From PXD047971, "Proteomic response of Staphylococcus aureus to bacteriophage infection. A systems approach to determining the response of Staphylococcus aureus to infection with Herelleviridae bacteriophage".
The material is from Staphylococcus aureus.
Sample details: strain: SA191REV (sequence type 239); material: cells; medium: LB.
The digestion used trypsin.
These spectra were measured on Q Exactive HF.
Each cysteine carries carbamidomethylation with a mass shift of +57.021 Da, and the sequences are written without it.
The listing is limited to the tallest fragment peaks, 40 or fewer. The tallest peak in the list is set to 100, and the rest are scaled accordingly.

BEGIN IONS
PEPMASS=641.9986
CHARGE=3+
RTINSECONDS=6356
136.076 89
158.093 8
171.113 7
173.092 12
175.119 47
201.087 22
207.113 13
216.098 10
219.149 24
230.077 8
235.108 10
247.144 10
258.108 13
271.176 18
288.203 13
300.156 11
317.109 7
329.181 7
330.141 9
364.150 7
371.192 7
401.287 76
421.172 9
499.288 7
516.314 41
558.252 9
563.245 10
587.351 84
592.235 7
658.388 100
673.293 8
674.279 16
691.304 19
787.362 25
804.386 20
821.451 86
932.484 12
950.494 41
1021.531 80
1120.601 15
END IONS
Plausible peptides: {"VFDNSQLVAEYAADIIR": 0.99}
Error: +0.1 ppm | Explained intensity: 98% | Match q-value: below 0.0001 | Neutral mass: 1922.974 Da | Stretches of unproven order: V1-F2, D3-S5
Fragment matches: 175.119 (y1) | 288.203 (y2) | 401.287 (y3) | 516.314 (y4) | 587.351 (y5) | 658.388 (y6) | 821.451 (y7) | 950.494 (y8) | 1021.531 (y9) | 1120.601 (y10) | 247.144 (b2) | 563.245 (b5) | 691.304 (b6) | 804.386 (b7) | 158.093 (y1-NH3) | 271.176 (y2-NH3) | 499.288 (y4-NH3) | 932.484 (y8-H2O) | 673.293 (b6-H2O) | 674.279 (b6-NH3) | 787.362 (b7-NH3) | 219.149 (a2) | 171.113 (internal VA) | 173.092 (internal AE-CO) | 201.087 (internal AE) | 207.113 (internal YA-CO) | 216.098 (internal SQ) | 230.077 (internal DN) | 235.108 (internal YA) | 258.108 (internal AAD) | 300.156 (internal VAE) | 317.109 (internal DNS) | 329.181 (internal SQL) | 330.141 (internal NSQ) | 364.150 (internal AEY) | 371.192 (internal AADI) | 421.172 (internal YAAD) | 136.076 (immonium Y)